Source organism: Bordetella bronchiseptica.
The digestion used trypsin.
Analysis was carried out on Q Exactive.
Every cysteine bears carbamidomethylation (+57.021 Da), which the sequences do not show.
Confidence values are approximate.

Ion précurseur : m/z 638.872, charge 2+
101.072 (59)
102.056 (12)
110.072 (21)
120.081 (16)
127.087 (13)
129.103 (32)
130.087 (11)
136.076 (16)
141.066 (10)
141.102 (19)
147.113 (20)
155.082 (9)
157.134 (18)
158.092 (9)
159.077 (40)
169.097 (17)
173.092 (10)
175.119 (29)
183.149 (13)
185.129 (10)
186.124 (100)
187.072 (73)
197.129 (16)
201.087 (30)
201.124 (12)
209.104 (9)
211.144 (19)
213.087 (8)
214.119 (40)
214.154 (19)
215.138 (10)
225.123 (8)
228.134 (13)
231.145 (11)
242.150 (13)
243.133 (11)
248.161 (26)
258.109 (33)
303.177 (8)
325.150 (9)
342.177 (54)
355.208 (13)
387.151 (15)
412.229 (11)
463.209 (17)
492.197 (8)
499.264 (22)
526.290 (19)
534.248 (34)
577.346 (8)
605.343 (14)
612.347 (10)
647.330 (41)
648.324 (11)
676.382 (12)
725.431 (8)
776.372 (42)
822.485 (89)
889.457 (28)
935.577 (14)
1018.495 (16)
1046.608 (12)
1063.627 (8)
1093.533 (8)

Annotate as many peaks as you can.
147.11 y_1+; 355.21 y_3+; 412.23 y_4+; 499.26 y_5+; 612.35 y_6+; 725.43 y_7+; 822.49 y_8+; 935.58 y_9+; 1063.63 y_10+; 214.12 b_2+; 342.18 b_3+; 129.10 y_1-H2O+; 130.09 y_1-NH3+; 201.12 y_2-NH3+; 1046.61 y_10-NH3+; 325.15 b_3-NH3+; 186.12 a_2+; 605.34 int. PLISGH; 101.07 imm. Q; 110.07 imm. H

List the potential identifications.
NVQLPLISGHAK [0.99]